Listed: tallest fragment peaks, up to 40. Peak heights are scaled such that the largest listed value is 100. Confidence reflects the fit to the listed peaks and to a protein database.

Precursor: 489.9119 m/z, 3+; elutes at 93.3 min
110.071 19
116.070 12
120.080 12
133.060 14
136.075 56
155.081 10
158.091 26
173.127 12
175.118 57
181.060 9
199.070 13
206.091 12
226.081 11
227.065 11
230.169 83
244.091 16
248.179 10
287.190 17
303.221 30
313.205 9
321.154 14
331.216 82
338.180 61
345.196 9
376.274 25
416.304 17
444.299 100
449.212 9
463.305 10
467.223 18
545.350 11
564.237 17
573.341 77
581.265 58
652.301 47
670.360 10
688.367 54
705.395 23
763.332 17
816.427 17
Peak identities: 136.08 -> immonium Y; 158.09 -> y(1)-NH3; 175.12 -> y(1); 230.17 -> whole tag; 244.09 -> int DQ; 303.22 -> a(1); 321.15 -> y(2)-NH3; 331.22 -> b(1); 338.18 -> y(2); 416.30 -> a(2); 444.30 -> b(2); 449.21 -> y(3)-H2O; 467.22 -> y(3); 545.35 -> a(3); 564.24 -> y(4)-NH3; 573.34 -> b(3); 581.27 -> y(4); 652.30 -> y(5); 670.36 -> b(4)-H2O; 688.37 -> b(4); 763.33 -> y(6)-NH3; 816.43 -> b(5)
Leading candidate: (tmt)-TLEDQANEYR
Certainty: near certain
Molecular formula: C59[13C]4H99N16[15N]O23
Calculated mass: 1466.7204 Da
Intensity explained: 79%
Bonds covered: 9 of 9
Neutral mass: 1466.714 Da
Residues the ladder does not order: none

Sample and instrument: Species in the dataset: Mus musculus and Rattus norvegicus. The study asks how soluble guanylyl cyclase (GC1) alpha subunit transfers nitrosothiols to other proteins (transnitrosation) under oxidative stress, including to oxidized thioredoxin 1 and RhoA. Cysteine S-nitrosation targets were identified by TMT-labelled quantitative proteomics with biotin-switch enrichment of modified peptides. Proteins were digested with trypsin. MS/MS acquired on Q Exactive HF.